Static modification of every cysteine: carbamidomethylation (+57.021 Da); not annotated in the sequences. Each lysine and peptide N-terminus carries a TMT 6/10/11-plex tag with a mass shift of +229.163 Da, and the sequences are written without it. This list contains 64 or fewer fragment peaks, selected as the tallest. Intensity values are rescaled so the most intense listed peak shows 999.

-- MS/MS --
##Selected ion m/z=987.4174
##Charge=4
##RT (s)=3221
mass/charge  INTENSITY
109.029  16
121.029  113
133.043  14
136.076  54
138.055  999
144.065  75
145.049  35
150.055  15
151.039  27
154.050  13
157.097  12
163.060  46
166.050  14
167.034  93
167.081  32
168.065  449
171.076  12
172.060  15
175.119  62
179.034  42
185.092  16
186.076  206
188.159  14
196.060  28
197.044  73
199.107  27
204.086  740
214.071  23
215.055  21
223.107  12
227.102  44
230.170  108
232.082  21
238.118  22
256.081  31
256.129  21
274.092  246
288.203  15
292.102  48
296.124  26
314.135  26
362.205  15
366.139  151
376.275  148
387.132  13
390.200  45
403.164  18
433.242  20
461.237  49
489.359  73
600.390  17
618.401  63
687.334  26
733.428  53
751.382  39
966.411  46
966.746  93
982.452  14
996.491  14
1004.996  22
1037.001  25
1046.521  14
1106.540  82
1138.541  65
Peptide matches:
* GTFTDCALAN(HexNAc3Hex6NeuAc1)M(ox)TEQIR as its M+1 isotope	0.90
Mods: an N-glycan of composition HexNAc3Hex6NeuAc1 on N10 and oxidation on M11 | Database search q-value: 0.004 | Protein match: Collagen alpha-2(VI) chain (COL6A2, P12110) | Protein positions: 131-146 | Taxon: Homo sapiens | Observed mass: 3945.640 Da (M+1 peak)
Identified fragments: 133.043 immonium C(cam); 138.055 oxonium HexNAc fragment; 144.065 oxonium HexNAc fragment; 168.065 oxonium HexNAc-2H2O; 175.119 y(1); 186.076 oxonium HexNAc-H2O; 204.086 oxonium HexNAc; 230.170 cleaved tag; 274.092 oxonium NeuAc-H2O; 288.203 y(2); 292.102 oxonium NeuAc; 366.139 oxonium HexHexNAc; 751.382 b(5); 982.452 b(7); 1037.001 Y0^2; 1138.541 Y1^2

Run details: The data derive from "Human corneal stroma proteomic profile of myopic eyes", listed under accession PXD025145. Source organism: Homo sapiens. Cross-sectional case-control study comparing the corneal stroma proteome of eyes with low versus high myopia, using lenticules removed during small incision lenticule extraction surgery. Nine eyes per group were pooled into three mixtures per group, labelled with TMT and analysed together in one multiplex split into fractions; key proteins were validated by PRM. Lenticule stroma pooled, SDT lysis, FASP trypsin digestion, TMT labelling (6 channels), high-pH reversed-phase fractionation; nano-LC C18, Q Exactive positive mode, data-dependent top-10 HCD. Protease: trypsin. The instrument was Q Exactive, and the fragmentation method was HCD.